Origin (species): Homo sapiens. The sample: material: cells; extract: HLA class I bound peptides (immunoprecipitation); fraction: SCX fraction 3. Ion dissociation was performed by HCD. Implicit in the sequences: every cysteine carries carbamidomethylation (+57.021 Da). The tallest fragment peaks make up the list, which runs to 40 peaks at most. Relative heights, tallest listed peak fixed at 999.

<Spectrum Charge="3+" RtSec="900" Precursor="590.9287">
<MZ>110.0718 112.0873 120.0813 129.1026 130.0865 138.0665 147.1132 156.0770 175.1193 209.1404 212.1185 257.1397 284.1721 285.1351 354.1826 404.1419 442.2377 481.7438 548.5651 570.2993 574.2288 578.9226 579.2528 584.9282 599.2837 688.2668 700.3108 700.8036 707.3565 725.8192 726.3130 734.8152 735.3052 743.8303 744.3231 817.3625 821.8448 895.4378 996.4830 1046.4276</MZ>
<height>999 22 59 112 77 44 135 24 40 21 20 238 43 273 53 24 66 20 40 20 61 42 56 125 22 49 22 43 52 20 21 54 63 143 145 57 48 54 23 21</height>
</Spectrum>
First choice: HFSSDNSTSTHQASHK [99%]
Explained intensity: 84% | Measured neutral mass: 1769.764 Da
Fragment assignments: imm H (110.0718), imm F (120.0813), y1-H2O+ (129.1026), y1-NH3+ (130.0865), y1+ (147.1132), a2+ (257.1397), y2+ (284.1721), b2+ (285.1351), y6++ (354.1826), internal SSDN (404.1419), y4+ (442.2377), y5+ (570.2993), b5+ (574.2288), precursor-H2O+++ (584.9282), y11++ (599.2837), b6+ (688.2668), y13++ (700.3108), b13++ (700.8036), y6+ (707.3565), y14-H2O++ (734.8152), b14-H2O++ (735.3052), y14++ (743.8303), y15++ (817.3625), y8+ (895.4378), y9+ (996.4830), b10-H2O+ (1046.4276)